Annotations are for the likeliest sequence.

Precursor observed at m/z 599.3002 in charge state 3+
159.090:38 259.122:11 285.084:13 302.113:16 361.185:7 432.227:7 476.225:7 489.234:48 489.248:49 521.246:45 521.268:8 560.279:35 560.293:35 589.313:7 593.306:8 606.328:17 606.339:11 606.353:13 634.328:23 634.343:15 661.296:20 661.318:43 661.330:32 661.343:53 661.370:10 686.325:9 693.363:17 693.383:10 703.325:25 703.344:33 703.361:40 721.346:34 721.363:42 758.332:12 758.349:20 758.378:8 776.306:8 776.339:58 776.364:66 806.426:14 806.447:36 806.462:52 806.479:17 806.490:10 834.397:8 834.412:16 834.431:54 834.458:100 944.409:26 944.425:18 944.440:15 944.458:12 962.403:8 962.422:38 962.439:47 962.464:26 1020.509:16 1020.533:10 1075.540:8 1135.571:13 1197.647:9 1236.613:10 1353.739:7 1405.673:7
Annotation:
ion	m/z
imm(W)	159.090
WD internal	302.113
b6++	361.185
y3	432.227
y4	489.248
b4	521.246
y5	560.279
precursor-H2O+++	593.306
a5	606.339
b5	634.328
y6	661.330
y12-H2O++	686.325
a6	693.363
b6-H2O	703.344
b6	721.363
y7-H2O	758.349
y7	776.364
a7	806.462
b7	834.458
y8-H2O	944.425
y8	962.439
b8	1020.533
y9	1075.540
b9	1135.571
b10	1236.613
First choice: RSYNISIWDTAGREQ
Confidence: confident
Formula: C77H118N24O26; Monoisotopic mass: 1794.8649 Da; Share of listed intensity explained: 47%; Backbone bonds with an ion: 9 of 14; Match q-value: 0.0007; Protein: Ras-related protein Rab-20 (RAB20, Q9NX57); Taxon: Homo sapiens; Neutral mass: 1794.879 Da

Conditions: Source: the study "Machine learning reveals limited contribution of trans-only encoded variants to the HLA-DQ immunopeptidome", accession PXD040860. Biological source: Homo sapiens. Conditions of this sample: run type: fraction series; strain: IHW09060; material: HLA-homozygous B lymphoblastoid cells; medium: RPMI with 15% fetal bovine serum and sodium pyruvate; extract: HLA-DQ-bound peptides (SPVL3 antibody affinity eluate); fraction: RP-HPLC fraction 21. No enzymatic digestion preceded the measurement of these peptides. Data acquired on TripleTOF 5600.